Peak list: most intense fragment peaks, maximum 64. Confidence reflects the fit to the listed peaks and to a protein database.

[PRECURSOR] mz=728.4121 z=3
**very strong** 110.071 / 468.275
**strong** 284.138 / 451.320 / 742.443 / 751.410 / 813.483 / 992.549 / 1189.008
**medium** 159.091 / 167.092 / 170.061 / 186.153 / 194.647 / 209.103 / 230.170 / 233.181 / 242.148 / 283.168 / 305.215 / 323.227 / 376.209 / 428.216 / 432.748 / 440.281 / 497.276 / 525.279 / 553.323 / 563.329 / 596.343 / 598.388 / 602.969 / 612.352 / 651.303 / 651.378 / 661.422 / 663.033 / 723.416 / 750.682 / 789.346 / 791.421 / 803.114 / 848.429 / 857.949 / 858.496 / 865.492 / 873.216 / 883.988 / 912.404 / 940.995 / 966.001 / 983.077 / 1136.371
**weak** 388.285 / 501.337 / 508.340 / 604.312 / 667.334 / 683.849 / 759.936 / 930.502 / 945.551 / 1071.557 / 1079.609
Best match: (+304.21)-YPWIQLAGHAGSFK(+304.21) 0.99
Molecular formula: C92[13C]14H157N21[15N]4O24; Precursor mass error: -1.8 ppm; Intensity explained: 47%; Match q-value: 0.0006; Protein match: Inositol-trisphosphate 3-kinase B (ITPKB, P27987); Position in protein: 668-681; Observed mass: 2182.214 Da
Matched peaks:
ion	m/z
y1	451.320
y2	598.388
y4	742.443
y5	813.483
y9 2+	596.343
b1	468.275
b3	751.410
b5	992.549
b13-H2O 2+	857.949
a1	440.281
a3	723.416
int HA	209.103
int IQ	242.148
int PW	284.138
int PWIQ	525.279
imm H	110.071
imm W	159.091
whole tag	305.215

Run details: Sample organism: Homo sapiens. Sample details: run type: fraction series; material: spinal cord tissue; extract: high-pH reversed-phase peptide fraction; fraction: 43. The proteins underwent trypsin digestion. Instrument and fragmentation method: Orbitrap Astral, HCD.